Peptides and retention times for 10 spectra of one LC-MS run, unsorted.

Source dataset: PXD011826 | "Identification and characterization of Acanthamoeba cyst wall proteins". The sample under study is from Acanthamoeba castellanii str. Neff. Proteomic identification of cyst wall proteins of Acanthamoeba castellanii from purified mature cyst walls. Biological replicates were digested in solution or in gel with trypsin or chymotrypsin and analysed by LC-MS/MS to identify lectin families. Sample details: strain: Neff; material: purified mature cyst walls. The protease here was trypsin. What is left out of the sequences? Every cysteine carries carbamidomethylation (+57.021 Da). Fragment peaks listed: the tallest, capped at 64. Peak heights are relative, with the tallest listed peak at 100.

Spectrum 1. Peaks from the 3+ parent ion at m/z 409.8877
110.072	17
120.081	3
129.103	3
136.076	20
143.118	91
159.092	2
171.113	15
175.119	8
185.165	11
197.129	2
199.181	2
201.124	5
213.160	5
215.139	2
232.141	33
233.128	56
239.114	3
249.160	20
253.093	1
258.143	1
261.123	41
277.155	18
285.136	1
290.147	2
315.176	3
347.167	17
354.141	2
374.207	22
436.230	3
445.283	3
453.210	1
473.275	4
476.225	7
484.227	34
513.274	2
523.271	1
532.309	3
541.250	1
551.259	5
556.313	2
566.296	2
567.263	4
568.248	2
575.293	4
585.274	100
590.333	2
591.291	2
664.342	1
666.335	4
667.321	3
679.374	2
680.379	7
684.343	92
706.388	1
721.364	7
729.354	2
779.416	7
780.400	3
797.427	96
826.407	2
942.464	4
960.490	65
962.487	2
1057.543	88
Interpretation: GIPYLVTHDGR
Match probability: 99%
Also possible: none found
Fragment matches: Imm-H at 110.072, Imm-Y at 136.076, a2 at 143.118, b2 at 171.113, y1 at 175.119, internal LV-CO at 185.165, internal VT at 201.124, internal LV at 213.160, y2 at 232.141, internal PY-CO at 233.128, internal TH at 239.114, internal YL-CO at 249.160, internal HD at 253.093, internal PY at 261.123, internal YL at 277.155, y3 at 347.167, internal THD at 354.141, internal IPY at 374.207, internal VTHD at 453.210, internal PYLV at 473.275, y4 at 484.227, y5-H2O at 567.263, y5-NH3 at 568.248, y5 at 585.274, y6-H2O at 666.335, y6-NH3 at 667.321, y6 at 684.343, y7-H2O at 779.416, y7-NH3 at 780.400, y7 at 797.427, y8 at 960.490, y9 at 1057.543
Retention time: 23.0 min

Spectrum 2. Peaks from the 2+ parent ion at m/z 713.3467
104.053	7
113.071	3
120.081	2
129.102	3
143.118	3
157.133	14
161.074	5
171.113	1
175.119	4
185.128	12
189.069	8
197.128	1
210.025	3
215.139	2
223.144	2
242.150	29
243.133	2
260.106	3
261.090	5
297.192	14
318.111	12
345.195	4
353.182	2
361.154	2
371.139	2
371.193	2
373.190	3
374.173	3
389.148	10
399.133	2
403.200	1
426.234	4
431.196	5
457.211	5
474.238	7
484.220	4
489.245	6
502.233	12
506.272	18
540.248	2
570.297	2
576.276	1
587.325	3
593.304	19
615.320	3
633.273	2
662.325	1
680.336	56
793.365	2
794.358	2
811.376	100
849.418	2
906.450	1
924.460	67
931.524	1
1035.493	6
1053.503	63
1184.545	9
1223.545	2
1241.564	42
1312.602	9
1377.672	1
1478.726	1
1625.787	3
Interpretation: LAGMEIMSSPSFR
Match probability: 99%
Also possible: none found
Fragment matches: Imm-M at 104.053, Imm-F at 120.081, a2 at 157.133, internal GM-CO at 161.074, y1 at 175.119, b2 at 185.128, internal GM at 189.069, internal EI-CO at 215.139, b3 at 242.150, internal EI at 243.133, internal AGM at 260.106, internal ME at 261.090, internal GME at 318.111, a4 at 345.195, b4 at 373.190, internal MEI at 374.173, internal AGME at 389.148, internal GMEI at 431.196, a5 at 474.238, b5-H2O at 484.220, y4-NH3 at 489.245, b5 at 502.233, y4 at 506.272, y5-NH3 at 576.276, a6 at 587.325, y5 at 593.304, b6 at 615.320, y6-H2O at 662.325, y6 at 680.336, y7-H2O at 793.365, y7 at 811.376, y8-H2O at 906.450, y8 at 924.460, y9-H2O at 1035.493, y9 at 1053.503, y10 at 1184.545, y11-H2O at 1223.545, y11 at 1241.564, y12 at 1312.602
Retention time: 29.6 min

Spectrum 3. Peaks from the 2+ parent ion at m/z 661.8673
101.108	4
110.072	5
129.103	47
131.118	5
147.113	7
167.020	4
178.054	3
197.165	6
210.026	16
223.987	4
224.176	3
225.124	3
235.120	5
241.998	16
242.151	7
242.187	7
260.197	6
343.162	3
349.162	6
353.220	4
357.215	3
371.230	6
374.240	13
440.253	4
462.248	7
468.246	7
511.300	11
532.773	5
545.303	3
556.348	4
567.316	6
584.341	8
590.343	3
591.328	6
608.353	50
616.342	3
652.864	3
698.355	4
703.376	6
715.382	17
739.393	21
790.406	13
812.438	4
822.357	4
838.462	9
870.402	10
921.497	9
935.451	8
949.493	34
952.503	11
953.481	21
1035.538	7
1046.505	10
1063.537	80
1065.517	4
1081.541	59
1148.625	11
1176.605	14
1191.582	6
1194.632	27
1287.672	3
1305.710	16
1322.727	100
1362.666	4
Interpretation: KLENVMPHNIK
Match probability: 99%
Also possible: none found
Fragment matches: a1 at 101.108, Imm-H at 110.072, y1-H2O at 129.103, y1 at 147.113, b2-H2O at 224.176, internal PH at 235.120, b2 at 242.187, y2 at 260.197, internal ENV at 343.162, internal PHN at 349.162, b3-H2O at 353.220, y3-NH3 at 357.215, b3 at 371.230, y3 at 374.240, internal PHNI at 462.248, b4-NH3 at 468.246, y4 at 511.300, a5 at 556.348, b5-NH3 at 567.316, b5 at 584.341, y5-NH3 at 591.328, y5 at 608.353, p-H2O++ at 652.864, b6-NH3 at 698.355, b6 at 715.382, y6 at 739.393, b7 at 812.438, y7 at 838.462, a8 at 921.497, b8 at 949.493, y8 at 952.503, a9 at 1035.538, b9-NH3 at 1046.505, b9 at 1063.537, y9 at 1081.541, y10 at 1194.632, p at 1322.727
Retention time: 18.2 min

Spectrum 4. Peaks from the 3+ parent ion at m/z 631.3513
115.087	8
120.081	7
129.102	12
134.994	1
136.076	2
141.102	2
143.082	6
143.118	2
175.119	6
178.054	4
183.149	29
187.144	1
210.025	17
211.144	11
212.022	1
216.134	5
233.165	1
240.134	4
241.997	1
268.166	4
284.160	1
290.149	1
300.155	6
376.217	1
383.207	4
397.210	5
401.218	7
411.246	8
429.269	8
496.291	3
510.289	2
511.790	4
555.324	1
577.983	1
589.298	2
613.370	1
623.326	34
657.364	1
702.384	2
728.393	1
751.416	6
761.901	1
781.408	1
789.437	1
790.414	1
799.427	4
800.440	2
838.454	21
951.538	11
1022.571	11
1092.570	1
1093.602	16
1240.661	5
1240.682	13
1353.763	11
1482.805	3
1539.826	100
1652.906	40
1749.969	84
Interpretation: AAPLGELFAALSKPDVHR
Match probability: 99%
Also possible: none found
Fragment matches: a2 at 115.087, Imm-F at 120.081, b2 at 143.082, y1 at 175.119, internal PL-CO at 183.149, internal PL at 211.144, internal SK at 216.134, b3 at 240.134, internal PLG at 268.166, internal FAA at 290.149, internal LGE at 300.155, y6++ at 376.217, internal PLGE at 397.210, y3 at 411.246, internal PLGEL at 510.289, y9++ at 511.790, y5 at 623.326, internal PLGELF at 657.364, y6 at 751.416, y14-NH3++ at 761.901, b8 at 799.427, y7 at 838.454, y8 at 951.538, y9 at 1022.571, y10 at 1093.602, y11 at 1240.682, y12 at 1353.763, y13 at 1482.805, y14 at 1539.826, y15 at 1652.906, y16 at 1749.969
Retention time: 35.6 min

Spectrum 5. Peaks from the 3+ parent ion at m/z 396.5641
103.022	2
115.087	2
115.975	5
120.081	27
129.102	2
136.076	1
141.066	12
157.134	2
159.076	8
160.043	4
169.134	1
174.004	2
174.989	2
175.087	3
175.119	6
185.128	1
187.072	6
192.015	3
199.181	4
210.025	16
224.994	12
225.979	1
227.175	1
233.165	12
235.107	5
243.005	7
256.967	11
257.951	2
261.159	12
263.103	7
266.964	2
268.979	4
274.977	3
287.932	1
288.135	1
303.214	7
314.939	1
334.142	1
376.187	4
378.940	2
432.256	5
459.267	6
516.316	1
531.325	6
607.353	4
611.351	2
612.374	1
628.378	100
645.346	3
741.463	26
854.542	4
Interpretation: ADFLLPVEKR
Match probability: 99%
Also possible: none found
Fragment matches: Imm-F at 120.081, a2 at 159.076, y1 at 175.119, b2 at 187.072, internal LL-CO at 199.181, internal LL at 227.175, internal FL-CO at 233.165, internal DF-CO at 235.107, internal FL at 261.159, internal DF at 263.103, y2 at 303.214, b3 at 334.142, internal DFL at 376.187, y3 at 432.256, y4 at 531.325, y5-NH3 at 611.351, y5 at 628.378, y6 at 741.463, y7 at 854.542
Retention time: 26.2 min

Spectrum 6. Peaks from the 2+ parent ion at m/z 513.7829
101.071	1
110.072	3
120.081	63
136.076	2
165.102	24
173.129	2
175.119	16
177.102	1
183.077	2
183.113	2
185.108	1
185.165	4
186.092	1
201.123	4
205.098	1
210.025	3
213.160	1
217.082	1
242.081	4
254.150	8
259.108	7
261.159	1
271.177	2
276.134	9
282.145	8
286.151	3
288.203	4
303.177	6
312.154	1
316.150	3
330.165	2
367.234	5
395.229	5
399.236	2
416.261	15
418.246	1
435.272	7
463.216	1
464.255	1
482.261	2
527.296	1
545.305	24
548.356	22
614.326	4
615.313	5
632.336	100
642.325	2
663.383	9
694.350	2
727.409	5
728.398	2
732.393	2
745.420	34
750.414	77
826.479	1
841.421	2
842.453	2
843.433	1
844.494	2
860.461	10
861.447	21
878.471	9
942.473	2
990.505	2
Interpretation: [-17.0265]-QAVLSELQR
Match probability: 99%
Also possible: none found
Fragment matches: Imm-Q at 101.071, internal LS-CO at 173.129, y1 at 175.119, b2 at 183.077, internal LS-H2O at 183.113, internal VL-CO at 185.165, internal LS at 201.123, internal VL at 213.160, internal SE at 217.082, a3 at 254.150, b3 at 282.145, y2-NH3 at 286.151, y2 at 303.177, internal LSE-H2O at 312.154, internal LSE at 330.165, a4 at 367.234, b4 at 395.229, y3-NH3 at 399.236, y3 at 416.261, b5-H2O at 464.255, b5 at 482.261, y4-H2O at 527.296, y4 at 545.305, y5-H2O at 614.326, y5-NH3 at 615.313, y5 at 632.336, y6-H2O at 727.409, y6-NH3 at 728.398, y6 at 745.420, y7-H2O at 826.479, y7 at 844.494
Looks chimeric with: FQSDLFLR, charge 2, m/z 513.28; its peaks: b2 at 276.134, y2 at 288.203, y3 at 435.272, y4 at 548.356, y5 at 663.383, y6 at 750.414, y7 at 878.471
Retention time: 28.5 min

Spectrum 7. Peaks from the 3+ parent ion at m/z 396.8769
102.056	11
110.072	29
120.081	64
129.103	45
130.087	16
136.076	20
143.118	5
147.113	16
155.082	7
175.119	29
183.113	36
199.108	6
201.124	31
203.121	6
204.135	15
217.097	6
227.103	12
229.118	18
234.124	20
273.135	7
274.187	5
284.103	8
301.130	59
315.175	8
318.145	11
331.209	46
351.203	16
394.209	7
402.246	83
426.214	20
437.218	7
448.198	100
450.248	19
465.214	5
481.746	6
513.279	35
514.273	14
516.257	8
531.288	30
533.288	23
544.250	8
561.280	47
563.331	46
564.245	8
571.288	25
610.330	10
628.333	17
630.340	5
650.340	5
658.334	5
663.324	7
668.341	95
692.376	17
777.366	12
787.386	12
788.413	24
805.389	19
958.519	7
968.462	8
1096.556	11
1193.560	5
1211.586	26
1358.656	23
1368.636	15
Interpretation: YHFLPEAGVR
Match probability: 99%
Also possible: none found
Fragment matches: Imm-E at 102.056, Imm-H at 110.072, Imm-F at 120.081, Imm-Y at 136.076, y1 at 175.119, internal PE-CO at 199.108, internal PE at 227.103, a2 at 273.135, y2 at 274.187, b2 at 301.130, y3 at 331.209, y4 at 402.246, b3 at 448.198, y9++ at 513.279, y5 at 531.288, a4 at 533.288, b4 at 561.280, y6-H2O at 610.330, a5 at 630.340, b5 at 658.334
Retention time: 23.2 min

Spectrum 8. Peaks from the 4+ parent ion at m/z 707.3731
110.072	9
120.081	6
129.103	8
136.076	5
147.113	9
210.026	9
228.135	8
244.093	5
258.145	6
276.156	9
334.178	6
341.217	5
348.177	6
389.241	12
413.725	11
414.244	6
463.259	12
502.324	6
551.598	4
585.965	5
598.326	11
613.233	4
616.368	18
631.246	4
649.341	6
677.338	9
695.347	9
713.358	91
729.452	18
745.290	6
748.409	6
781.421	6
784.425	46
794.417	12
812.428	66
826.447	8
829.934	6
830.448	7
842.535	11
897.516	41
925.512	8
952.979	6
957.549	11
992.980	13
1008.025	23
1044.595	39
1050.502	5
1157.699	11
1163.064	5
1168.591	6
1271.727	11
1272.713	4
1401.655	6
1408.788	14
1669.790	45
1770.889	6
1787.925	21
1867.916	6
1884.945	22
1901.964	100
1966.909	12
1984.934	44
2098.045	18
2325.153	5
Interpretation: RKEPSDVLNEYSHNISDLLNLLEK
Match probability: 99%
Also possible: none found
Fragment matches: Imm-H at 110.072, y1-H2O at 129.103, Imm-Y at 136.076, y1 at 147.113, internal LN at 228.135, internal NE at 244.093, y2-H2O at 258.145, y2 at 276.156, internal LLN at 341.217, b6-H2O++ at 348.177, y3 at 389.241, b3 at 414.244, b8++ at 463.259, y4 at 502.324, b5 at 598.326, y5 at 616.368, b6-H2O at 695.347, b6 at 713.358, y6 at 729.452, y13++ at 748.409, b7-H2O at 794.417, b7 at 812.428, y14++ at 829.934, y7 at 842.535, a8 at 897.516, b8 at 925.512, y8 at 957.549, b17++ at 992.980, y17++ at 1008.025, y9 at 1044.595, b20++ at 1163.064, b10 at 1168.591, y11 at 1271.727, b12-NH3 at 1401.655, y12 at 1408.788, b14 at 1669.790, y15-NH3 at 1770.889, y15 at 1787.925, y16-NH3 at 1884.945, y16 at 1901.964, b17-H2O at 1966.909, b17 at 1984.934, b18 at 2098.045, b20 at 2325.153
Retention time: 39.2 min

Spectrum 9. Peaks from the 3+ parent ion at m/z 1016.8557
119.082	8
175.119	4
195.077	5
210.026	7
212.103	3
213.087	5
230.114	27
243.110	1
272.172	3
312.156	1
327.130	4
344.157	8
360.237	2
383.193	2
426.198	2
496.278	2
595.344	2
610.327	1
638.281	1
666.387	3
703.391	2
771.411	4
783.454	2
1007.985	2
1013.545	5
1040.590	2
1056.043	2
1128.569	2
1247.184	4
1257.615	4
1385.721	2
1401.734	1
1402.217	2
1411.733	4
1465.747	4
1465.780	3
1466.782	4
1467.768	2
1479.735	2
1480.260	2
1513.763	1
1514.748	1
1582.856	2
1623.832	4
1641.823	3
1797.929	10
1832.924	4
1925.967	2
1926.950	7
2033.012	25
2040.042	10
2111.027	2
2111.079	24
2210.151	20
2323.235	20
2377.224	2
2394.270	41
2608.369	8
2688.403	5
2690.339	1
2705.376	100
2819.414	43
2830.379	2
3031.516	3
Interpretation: TQNPDVALVAIEGVQQKEDTEFYLGKR
Match probability: 99%
Also possible: none found
Fragment matches: y1 at 175.119, b2-H2O at 212.103, b2-NH3 at 213.087, b2 at 230.114, internal QN at 243.110, internal PDV at 312.156, b3-NH3 at 327.130, b3 at 344.157, y3 at 360.237, internal PDVA at 383.193, internal NPDV at 426.198, internal PDVAL at 496.278, internal PDVALV at 595.344, b6-NH3 at 638.281, y6 at 783.454, y8 at 1013.545, y18++ at 1056.043, y9 at 1128.569, y22++ at 1247.184, y10 at 1257.615, y11 at 1385.721, y25-NH3++ at 1401.734, y26-NH3++ at 1465.747, y12 at 1513.763, y13-H2O at 1623.832, y13 at 1641.823, y15 at 1797.929, y16 at 1926.950, y17 at 2040.042, y18 at 2111.079, y19 at 2210.151, y20 at 2323.235, y21-NH3 at 2377.224, y21 at 2394.270, y23 at 2608.369, y24-NH3 at 2688.403
Retention time: 31.9 min

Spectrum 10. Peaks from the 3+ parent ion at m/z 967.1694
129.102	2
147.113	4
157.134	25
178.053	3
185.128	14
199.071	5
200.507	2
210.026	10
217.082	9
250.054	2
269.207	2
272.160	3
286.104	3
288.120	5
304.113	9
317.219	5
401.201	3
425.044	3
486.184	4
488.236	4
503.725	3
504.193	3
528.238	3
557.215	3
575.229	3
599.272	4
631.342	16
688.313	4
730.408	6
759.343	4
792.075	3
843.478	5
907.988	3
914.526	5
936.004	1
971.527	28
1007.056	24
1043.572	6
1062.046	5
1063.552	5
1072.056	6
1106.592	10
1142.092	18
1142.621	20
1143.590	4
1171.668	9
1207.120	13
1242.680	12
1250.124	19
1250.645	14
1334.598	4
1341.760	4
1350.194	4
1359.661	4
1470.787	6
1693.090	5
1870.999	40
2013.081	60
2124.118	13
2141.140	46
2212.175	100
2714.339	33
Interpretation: AISESEAAQAAGETLEVAKEAIVGAADAVK
Match probability: 99%
Also possible: none found
Fragment matches: y1-H2O at 129.102, y1 at 147.113, a2 at 157.134, b2 at 185.128, internal SE-H2O at 199.071, internal SE at 217.082, b3 at 272.160, internal SES-H2O at 286.104, internal SEA at 288.120, internal SES at 304.113, y3 at 317.219, b4 at 401.201, b5 at 488.236, b6-H2O at 599.272, y7 at 631.342, b7 at 688.313, y8 at 730.408, b8 at 759.343, y9 at 843.478, y10 at 914.526, y19++ at 936.004, y20++ at 971.527, y21++ at 1007.056, y11 at 1043.572, y23++ at 1106.592, y24++ at 1142.092, y12 at 1171.668, y14 at 1341.760, y15 at 1470.787, y19 at 1870.999, y21 at 2013.081, y22-NH3 at 2124.118, y22 at 2141.140, y23 at 2212.175
Retention time: 42.9 min